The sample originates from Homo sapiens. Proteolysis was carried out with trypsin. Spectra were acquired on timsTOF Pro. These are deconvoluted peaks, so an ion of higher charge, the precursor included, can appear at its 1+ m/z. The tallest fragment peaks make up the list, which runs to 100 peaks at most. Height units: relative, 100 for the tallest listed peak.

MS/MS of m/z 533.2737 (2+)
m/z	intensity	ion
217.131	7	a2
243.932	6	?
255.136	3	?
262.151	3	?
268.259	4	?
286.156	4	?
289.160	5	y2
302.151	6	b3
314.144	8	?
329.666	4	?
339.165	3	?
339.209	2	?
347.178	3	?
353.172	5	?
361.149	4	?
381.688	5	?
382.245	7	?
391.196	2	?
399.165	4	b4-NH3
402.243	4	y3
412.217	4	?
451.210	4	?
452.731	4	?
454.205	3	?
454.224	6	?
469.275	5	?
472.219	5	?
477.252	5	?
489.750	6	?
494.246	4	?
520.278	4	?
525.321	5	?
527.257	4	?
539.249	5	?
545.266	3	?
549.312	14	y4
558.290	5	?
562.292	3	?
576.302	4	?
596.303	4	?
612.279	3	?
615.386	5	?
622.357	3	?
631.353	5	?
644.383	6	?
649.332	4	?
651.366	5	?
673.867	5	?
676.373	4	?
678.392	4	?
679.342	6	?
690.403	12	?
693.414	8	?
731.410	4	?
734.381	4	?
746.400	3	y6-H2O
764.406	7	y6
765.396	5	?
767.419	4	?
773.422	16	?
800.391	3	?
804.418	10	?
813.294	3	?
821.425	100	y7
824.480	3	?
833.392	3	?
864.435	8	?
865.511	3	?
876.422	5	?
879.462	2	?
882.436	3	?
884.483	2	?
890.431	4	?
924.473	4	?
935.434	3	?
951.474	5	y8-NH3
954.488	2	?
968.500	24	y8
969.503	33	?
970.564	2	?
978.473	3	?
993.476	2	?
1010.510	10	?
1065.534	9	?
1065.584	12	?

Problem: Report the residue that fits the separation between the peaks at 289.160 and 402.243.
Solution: The spacing comes out at 113.083. That corresponds to leucine or isoleucine (L/I), residue mass 113.084.

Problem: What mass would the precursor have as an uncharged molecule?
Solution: It comes to 1064.533 Da, via (m/z − 1.00728) × 2.

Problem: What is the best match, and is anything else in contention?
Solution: PFGNTFLNR (high, 90%)

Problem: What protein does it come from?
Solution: EH domain-containing protein 2 (EHD2, Q9NZN4), residues 127 to 135.